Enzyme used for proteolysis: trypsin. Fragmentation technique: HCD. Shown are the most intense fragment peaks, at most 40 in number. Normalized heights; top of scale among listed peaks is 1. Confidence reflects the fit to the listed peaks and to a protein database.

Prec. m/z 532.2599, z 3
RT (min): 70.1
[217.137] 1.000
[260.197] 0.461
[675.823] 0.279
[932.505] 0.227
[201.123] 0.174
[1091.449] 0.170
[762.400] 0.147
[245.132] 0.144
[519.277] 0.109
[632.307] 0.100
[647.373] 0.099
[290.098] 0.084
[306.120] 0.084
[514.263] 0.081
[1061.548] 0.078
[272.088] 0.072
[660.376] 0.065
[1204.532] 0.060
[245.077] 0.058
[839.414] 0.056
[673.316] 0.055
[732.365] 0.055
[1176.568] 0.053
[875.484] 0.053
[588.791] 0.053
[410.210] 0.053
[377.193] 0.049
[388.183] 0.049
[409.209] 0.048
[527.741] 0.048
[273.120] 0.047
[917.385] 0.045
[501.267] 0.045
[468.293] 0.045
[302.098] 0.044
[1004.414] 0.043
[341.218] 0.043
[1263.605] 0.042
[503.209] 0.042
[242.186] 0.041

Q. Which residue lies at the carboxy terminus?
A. K, that is, lysine.

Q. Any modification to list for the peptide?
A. No reportable modification.

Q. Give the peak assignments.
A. 201.123 = int LS, 217.137 = a2, 242.186 = y2-H2O, 245.077 = int DE, 245.132 = b2, 260.197 = y2, 272.088 = int SSD-H2O, 290.098 = int SSD, 302.098 = int DEG, 388.183 = int DKSG, 501.267 = y5-H2O, 519.277 = y5, 588.791 = y11²⁺, 632.307 = y12²⁺, 647.373 = y6, 675.823 = y13²⁺, 732.365 = y14²⁺, 762.400 = y7, 875.484 = y8, 932.505 = y9, 1061.548 = y10, 1176.568 = y11, 1263.605 = y12

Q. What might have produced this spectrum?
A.
1. MLSSDEGLDKSGDLK (99%)

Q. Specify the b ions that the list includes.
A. b2.

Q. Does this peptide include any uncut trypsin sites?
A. The sequence shows 1: after K10.

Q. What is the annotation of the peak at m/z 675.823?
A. m/z 675.823 is identified as y13²⁺, representing the last 13 residues (SSDEGLDKSGDLK), charge 2+.